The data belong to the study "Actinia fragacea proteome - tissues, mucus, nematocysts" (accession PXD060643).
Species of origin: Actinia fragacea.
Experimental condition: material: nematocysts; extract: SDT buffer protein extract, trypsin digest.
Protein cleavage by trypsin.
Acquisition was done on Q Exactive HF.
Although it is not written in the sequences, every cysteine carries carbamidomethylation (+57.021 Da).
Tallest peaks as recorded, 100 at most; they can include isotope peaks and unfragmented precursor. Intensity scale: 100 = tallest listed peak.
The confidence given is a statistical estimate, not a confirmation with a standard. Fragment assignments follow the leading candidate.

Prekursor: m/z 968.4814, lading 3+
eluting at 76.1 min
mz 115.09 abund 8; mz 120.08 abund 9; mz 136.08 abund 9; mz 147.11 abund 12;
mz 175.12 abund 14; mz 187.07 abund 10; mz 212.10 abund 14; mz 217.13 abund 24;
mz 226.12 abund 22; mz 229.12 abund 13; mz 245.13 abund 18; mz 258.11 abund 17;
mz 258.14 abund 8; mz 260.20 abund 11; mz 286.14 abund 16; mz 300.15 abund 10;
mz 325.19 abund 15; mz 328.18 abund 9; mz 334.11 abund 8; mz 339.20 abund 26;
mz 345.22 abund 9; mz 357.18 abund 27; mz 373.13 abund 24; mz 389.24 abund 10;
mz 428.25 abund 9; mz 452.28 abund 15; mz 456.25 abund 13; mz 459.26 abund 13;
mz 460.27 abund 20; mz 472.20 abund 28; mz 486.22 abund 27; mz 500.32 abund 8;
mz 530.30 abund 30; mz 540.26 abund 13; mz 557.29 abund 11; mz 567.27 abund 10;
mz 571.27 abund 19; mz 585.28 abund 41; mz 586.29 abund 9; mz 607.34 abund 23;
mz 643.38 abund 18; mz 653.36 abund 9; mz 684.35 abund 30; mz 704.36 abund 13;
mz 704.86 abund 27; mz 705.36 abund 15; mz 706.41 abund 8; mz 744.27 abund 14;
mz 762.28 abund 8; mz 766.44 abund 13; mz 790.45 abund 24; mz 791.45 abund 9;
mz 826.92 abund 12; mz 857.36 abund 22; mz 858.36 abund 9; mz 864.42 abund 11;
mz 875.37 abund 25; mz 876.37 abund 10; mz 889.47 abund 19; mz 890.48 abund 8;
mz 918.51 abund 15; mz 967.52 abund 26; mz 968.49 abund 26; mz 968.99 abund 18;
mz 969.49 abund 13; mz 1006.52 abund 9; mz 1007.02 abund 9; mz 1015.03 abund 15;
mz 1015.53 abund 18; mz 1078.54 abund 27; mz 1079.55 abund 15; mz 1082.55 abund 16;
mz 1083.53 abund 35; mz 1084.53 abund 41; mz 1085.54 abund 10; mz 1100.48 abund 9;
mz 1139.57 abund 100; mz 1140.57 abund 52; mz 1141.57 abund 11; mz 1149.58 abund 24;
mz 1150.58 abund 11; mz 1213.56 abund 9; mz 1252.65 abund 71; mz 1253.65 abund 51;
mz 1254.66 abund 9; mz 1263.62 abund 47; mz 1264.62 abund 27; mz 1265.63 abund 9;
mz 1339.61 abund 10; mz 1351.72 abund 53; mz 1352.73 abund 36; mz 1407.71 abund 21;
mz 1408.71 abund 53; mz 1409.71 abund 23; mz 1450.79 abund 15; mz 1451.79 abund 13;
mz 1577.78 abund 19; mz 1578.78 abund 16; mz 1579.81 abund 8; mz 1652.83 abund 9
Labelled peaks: y(1) +R 175.12, y(3) +AV 345.22, y(4) +N 459.26, y(5) +A 530.30, y(6) +I 643.38, y(7) +F 790.45, y(8) +Q 918.51, y(9) +C 1078.54, y(10) +A 1149.58, y(11) +N 1263.62, y(14) +SNI 1577.78, y(18)++ 1015.03, b(2) +EG 187.07, b(8) 762.28, b(9) +I 875.37, b(11) +PQ 1100.48, b(12) +L 1213.56, y(18)-NH3++ 1006.52, b(8)-H2O 744.27, b(9)-H2O 857.36, int IPQ 339.20, int LISN 428.25, int IPQL 452.28, int PQLISN 653.36, Imm-F 120.08, y(7) isotope 791.45, b(9)-H2O isotope 858.36, b(9) isotope 876.37, y(18)-NH3++ isotope 1007.02, y(18)++ isotope 1015.53, y(9) isotope 1079.55, y(10) isotope 1150.58, y(11) isotope 1264.62, y(11) 2nd isotope 1265.63, y(14) isotope 1578.78
Candidate: EGTDSSQGIPQLISNINACQFIANAVR, probability 99%
Elemental formula: C122H199N37O43S; Calculated mass: 2902.4243 Da; Mass error: -0.7 ppm; Bonds covered: 16 of 26; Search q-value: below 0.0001; Measured neutral mass: 2902.422 Da
Likely interfering peptide: LDAGEVVIGDGGFVFALEK/2 at m/z 968.51, with y(1) 147.11, b(2) 229.12, b(3) 300.15, b(4) 357.18, y(3) 389.24, y(4) 460.27, b(5) 486.22, b(6) 585.28, y(5) 607.34, b(7) 684.35, y(6) 706.41, y(9) 967.52, b(10) 969.49, y(10) 1082.55, b(12) 1083.53, y(11) 1139.57, y(12) 1252.65, y(13) 1351.72, y(14) 1450.79